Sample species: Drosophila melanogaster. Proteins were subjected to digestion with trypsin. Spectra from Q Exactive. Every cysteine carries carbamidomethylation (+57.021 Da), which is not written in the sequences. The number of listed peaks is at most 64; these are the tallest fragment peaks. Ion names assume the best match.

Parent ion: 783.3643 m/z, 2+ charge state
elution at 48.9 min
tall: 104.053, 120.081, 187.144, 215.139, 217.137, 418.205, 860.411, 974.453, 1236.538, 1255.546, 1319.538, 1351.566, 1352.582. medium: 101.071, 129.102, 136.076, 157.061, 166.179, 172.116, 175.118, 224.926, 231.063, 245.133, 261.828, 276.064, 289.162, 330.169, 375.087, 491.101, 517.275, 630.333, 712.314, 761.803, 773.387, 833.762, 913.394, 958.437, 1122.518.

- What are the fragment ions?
  175.118 = y1; 289.162 = y2; 418.205 = y3; 517.275 = y4; 773.387 = y6; 860.411 = y7; 974.453 = y8; 1236.538 = y10; 1351.566 = y11; 215.139 = b2; 330.169 = b3; 187.144 = a2; 101.071 = imm(Q); 120.081 = imm(F)

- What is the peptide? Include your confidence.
  TLDDFNSQQVENR
Match confidence: firm
Not ruled out: nothing close